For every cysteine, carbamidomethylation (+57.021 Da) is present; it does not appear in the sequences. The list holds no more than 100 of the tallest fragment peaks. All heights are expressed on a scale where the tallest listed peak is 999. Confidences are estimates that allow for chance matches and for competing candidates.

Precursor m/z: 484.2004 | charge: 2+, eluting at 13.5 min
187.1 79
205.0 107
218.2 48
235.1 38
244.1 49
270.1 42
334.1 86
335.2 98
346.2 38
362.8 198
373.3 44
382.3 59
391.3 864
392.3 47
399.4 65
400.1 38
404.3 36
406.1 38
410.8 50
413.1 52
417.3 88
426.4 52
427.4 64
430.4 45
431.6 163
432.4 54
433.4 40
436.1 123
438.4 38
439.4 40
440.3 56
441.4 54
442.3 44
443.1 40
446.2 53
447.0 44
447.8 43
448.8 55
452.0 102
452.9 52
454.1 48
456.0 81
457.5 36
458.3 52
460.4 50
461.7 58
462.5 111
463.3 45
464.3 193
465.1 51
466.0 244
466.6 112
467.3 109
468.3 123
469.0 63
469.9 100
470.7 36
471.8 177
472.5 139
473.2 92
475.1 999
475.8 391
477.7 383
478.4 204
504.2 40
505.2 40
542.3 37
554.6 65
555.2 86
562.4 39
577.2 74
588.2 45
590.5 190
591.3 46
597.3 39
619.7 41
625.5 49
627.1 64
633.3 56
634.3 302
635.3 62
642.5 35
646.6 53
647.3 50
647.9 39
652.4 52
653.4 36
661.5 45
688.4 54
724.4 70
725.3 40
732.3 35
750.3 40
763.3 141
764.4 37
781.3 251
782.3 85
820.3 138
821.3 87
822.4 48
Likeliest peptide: GEGPYECR
Assignment confidence: very strong
Chemical formula: C39H58N12O15S
Mass error: -0.3 ppm
Bond coverage: 5 of 7
Observed mass: 966.386 Da
Order not shown by the fragments: P4-Y5, C7-R8
Matched peaks: {"187.1": "b2", "244.1": "b3", "335.2": "y2", "362.8": "y5(2+)", "391.3": "y6(2+)", "456.0": "y7(2+)", "464.3": "y3", "475.1": "p-H2O(2+)", "504.2": "b5", "633.3": "b6", "724.4": "y5", "725.3": "y5+i", "763.3": "y6-H2O", "781.3": "y6", "782.3": "y6+i"}

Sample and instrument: The sample: run type: standard; material: synthetic tryptic peptide pool. MS instrument: Orbitrap Fusion ETD | fragmentation: CID. The fragment scans are low resolution (about ±0.5 m/z). Origin: chemical peptide synthesis.